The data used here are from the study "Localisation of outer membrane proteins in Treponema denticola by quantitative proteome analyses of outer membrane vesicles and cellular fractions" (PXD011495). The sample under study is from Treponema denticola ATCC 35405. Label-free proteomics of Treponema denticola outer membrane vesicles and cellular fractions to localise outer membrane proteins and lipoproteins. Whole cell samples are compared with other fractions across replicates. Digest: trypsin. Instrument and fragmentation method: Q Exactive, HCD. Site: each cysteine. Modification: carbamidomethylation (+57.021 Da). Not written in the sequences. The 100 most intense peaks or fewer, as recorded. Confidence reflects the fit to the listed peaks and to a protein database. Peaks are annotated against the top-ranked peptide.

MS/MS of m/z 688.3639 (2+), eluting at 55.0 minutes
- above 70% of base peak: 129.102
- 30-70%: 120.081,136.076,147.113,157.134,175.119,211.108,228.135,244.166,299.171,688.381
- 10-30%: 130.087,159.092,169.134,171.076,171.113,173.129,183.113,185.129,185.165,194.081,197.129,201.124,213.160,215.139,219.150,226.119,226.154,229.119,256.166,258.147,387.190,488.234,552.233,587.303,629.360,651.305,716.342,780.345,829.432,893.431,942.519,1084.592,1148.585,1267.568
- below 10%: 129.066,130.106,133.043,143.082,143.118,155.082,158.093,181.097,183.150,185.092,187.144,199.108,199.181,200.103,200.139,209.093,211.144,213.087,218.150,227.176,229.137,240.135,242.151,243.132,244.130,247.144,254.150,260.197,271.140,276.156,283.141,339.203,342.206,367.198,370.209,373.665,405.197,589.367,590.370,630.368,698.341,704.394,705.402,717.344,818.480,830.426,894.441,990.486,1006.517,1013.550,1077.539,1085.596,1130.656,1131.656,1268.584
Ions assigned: 147.113 is y(1) +K; 276.156 is y(2) +E; 405.197 is y(3) +E; 552.233 is y(4) +M[Oxidation]; 651.305 is y(5) +V; 780.345 is y(6) +E; 893.431 is y(7) +L; 1006.517 is y(8) +L; 1077.539 is y(9) +A; 1148.585 is y(10) +A; 228.135 is b(2) +VQ; 299.171 is b(3) +A; 370.209 is b(4) +A; 129.102 is y(1)-H2O; 130.087 is y(1)-NH3; 258.147 is y(2)-H2O; 387.190 is y(3)-H2O; 488.234 is y(4)-CH4SO; 587.303 is y(5)-CH4SO; 716.342 is y(6)-CH4SO; 829.432 is y(7)-CH4SO; 942.519 is y(8)-CH4SO; 1013.550 is y(9)-CH4SO; 1084.592 is y(10)-CH4SO; 211.108 is b(2)-NH3; 200.139 is a(2); 256.166 is internal-AAL; 271.140 is internal-QAA; 342.206 is internal-LEV; 130.106 is y(1)-H2O iso1; 229.137 is b(2) iso1; 717.344 is y(6)-CH4SO iso1; 894.441 is y(7) iso1; 1085.596 is y(10)-CH4SO iso1
Match: VQAALLEVM[Oxidation]EEK
ID confidence: 0.99
Mods: oxidation on M9
Error: +4.9 ppm
Intensity explained: 42%
Bond coverage: 10 of 11
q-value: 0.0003
Protein: AAA+ ATPase domain-containing protein (TDE_0582, Q73Q62)
Protein positions: 120-131
Protein's organism: Treponema denticola